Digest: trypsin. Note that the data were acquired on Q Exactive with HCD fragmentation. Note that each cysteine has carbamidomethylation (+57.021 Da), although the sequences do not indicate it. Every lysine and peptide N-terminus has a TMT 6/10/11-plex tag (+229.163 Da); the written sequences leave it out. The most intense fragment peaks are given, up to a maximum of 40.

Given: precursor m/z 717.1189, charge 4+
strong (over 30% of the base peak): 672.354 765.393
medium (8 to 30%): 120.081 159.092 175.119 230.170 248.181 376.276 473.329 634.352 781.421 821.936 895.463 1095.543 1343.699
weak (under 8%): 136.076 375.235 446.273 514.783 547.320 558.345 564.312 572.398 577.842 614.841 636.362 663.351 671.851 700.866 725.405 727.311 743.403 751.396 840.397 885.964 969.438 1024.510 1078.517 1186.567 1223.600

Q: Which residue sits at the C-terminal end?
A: It is arginine (R).

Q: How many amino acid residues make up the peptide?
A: Length: 23 residues.

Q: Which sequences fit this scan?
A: LSSRPEEVTDWLQAENFSTATVR
Estimated probability: 99%

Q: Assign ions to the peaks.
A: y1 (175.119), y3 (375.235), y4 (446.273), y5 (547.320), y6 (634.352), y7 (781.421), y8 (895.463), y9 (1024.510), y10 (1095.543), y11 (1223.600), b7++ (514.783), b8++ (564.312), b9++ (614.841), b10 (1343.699), b10++ (672.354), b11++ (765.393), b12++ (821.936), b13++ (885.964), y10-NH3 (1078.517), b10-H2O++ (663.351), imm F (120.081), imm W (159.092), tag ion (230.170)

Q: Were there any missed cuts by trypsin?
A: No site was missed.

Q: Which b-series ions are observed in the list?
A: b7, b8, b9, b10, b11, b12 and b13.

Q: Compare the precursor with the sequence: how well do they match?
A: Since the calculated m/z is 717.1200, the error works out to -1.5 ppm.